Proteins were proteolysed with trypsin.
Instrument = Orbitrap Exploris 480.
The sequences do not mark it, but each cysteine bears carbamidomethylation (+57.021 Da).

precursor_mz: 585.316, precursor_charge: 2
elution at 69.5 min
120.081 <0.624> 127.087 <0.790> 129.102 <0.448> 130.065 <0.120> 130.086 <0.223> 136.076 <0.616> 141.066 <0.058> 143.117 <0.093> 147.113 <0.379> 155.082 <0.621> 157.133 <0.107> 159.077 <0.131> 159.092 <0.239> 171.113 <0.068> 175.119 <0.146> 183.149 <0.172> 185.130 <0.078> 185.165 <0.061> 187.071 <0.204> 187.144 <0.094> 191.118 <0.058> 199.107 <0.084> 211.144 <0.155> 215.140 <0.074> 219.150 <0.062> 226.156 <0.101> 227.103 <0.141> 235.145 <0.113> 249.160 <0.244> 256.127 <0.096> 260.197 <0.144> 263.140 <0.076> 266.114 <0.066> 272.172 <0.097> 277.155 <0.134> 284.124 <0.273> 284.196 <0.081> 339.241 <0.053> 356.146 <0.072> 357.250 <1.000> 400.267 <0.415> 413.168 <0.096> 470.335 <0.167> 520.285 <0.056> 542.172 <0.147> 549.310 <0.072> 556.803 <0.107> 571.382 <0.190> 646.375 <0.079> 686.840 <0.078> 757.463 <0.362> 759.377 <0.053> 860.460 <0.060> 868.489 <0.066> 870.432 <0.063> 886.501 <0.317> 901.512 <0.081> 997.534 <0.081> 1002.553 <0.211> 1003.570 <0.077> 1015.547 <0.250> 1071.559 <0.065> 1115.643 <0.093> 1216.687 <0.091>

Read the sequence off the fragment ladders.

Precursor m/z = 585.316, charge = 2+, neutral mass = 1168.617 Da.

The y series is read from the C-terminus and starts from water plus a proton (19.018):
y1 147.113: +128.095 = K
y2 260.197: +113.084 = L/I
y3 357.250: +97.053 = P
y4 470.335: +113.085 = L/I
y5 571.382: +101.047 = T
y6 757.463: +186.081 = W
y7 886.501: +129.038 = E
y8 1015.547: +129.046 = E
Mass difference, last y ion to MH+: 154.08 = possibly G + P

b ions, from the N-terminus, starting at a proton (1.007):
b2 155.082: +154.075 = possibly G + P
b3 284.124: +129.042 = E
b4 413.168: +129.044 = E

From these steps alone: [154.075]EEWTLPLK. L stands for leucine or isoleucine, which have the same mass.

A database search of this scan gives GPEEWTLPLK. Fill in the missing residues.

154.075 Da is GP, whose residues add up to 154.074.
Total: 1168.613 Da calculated, 1168.617 Da from the precursor.

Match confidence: 99%
Interpreted peaks:
ion	m/z
a2	127.087
y1-H2O	129.102
y1-NH3	130.086
y1	147.113
b2	155.082
immonium W	159.092
int LP-CO	183.149
int TL-CO	187.144
int PE-CO	199.107
int LP	211.144
int TL	215.140
int PE	227.103
a3	256.127
y2	260.197
b3-H2O	266.114
b3	284.124
y3-H2O	339.241
int PEE	356.146
y3	357.250
b4	413.168
y4	470.335
y9(2+)	556.803
y5	571.382
y6	757.463
y7-H2O	868.489
y7	886.501
y8-H2O	997.534
y8	1015.547
Probable second peptide in the scan: IYVYTLTDEIQLKR (3+), giving y1 175.119, b2 277.155, y7 901.512, y8 1002.553, y9 1115.643, y10 1216.687